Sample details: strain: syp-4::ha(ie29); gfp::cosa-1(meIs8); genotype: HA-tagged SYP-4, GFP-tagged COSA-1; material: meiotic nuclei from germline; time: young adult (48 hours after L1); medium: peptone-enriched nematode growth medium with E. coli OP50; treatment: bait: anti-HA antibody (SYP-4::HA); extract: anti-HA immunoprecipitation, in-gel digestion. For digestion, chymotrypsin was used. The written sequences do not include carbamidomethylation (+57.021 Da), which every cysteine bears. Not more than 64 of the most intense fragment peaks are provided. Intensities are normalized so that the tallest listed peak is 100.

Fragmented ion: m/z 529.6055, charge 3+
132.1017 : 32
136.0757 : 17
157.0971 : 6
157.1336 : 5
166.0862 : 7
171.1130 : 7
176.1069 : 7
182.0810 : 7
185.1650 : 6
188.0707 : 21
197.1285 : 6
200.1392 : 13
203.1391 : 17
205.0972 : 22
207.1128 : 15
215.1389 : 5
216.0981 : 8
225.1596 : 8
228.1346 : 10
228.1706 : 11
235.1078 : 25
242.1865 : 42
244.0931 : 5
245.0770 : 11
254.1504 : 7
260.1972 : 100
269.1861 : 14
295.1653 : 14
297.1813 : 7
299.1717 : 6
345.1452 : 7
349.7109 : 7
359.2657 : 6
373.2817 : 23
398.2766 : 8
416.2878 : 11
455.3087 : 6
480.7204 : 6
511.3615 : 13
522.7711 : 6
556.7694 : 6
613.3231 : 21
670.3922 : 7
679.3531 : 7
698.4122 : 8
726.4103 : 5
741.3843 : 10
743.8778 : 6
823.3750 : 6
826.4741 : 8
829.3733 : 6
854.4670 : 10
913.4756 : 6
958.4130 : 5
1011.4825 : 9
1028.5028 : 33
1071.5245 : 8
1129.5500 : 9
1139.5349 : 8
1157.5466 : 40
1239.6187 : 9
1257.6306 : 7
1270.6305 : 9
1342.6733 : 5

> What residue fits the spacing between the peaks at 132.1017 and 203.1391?
For a gap of 71.0374, the match is alanine (A), with residue mass 71.0371.

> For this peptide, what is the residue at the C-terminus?
Leucine or isoleucine, symbol L/I.

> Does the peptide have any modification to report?
None.

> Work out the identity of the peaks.
132.1017 -> y1 | 203.1391 -> y2 | 200.1392 -> b2 | 670.3922 -> b6 | 913.4756 -> b8 | 1028.5028 -> b9 | 1157.5466 -> b10 | 1270.6305 -> b11 | 299.1717 -> y3-H2O | 1011.4825 -> b9-NH3 | 1139.5349 -> b10-H2O | 1129.5500 -> a10

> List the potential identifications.
AKDKNLNEDELNAL
Chance of being right: 0.99

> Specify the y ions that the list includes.
y1 and y2.

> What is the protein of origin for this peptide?
MICOS complex subunit MIC60-1 (immt-1, Q22505), residues 321 to 334.